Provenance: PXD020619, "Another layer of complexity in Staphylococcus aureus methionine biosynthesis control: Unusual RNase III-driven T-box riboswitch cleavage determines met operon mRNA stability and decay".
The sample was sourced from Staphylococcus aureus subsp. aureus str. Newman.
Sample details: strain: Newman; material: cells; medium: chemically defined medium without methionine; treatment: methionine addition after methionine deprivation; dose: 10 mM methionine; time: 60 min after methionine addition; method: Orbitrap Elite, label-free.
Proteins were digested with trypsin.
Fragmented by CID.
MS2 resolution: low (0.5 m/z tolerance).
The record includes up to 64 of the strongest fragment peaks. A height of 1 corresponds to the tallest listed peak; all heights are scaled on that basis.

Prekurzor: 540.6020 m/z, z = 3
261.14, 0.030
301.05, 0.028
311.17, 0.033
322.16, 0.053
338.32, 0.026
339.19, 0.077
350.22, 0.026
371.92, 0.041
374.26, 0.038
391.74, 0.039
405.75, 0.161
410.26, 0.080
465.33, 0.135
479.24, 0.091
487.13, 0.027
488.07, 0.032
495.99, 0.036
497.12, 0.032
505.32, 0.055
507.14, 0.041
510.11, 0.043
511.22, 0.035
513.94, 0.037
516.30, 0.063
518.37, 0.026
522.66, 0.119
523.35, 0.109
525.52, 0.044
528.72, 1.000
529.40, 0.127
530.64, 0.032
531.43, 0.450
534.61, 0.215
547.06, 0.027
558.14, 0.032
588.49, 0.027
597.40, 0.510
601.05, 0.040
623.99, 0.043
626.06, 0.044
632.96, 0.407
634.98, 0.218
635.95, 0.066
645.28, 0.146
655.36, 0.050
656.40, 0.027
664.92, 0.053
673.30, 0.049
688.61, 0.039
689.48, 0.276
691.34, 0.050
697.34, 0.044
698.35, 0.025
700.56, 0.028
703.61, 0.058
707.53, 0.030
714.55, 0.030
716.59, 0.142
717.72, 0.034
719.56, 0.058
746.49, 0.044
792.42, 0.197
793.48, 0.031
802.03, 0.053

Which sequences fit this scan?
#1 QNLATYHFENQVR, firm, 99%

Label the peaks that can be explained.
597.40 y9++, 632.96 y10++, 689.48 y11++, 534.61 parent-H2O+++, 792.42 y6, 405.75 b7-H2O++, 645.28 y5, 465.33 y7++, 479.24 b8-H2O++, 516.30 y4, 691.34 b6, 793.48 y6 13C

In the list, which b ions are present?
b6.

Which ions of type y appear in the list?
y4, y5, y6, y7, y9, y10 and y11.

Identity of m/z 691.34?
The peak at m/z 691.34 belongs to b6, i.e. the first 6 residues (QNLATY), charge 1+.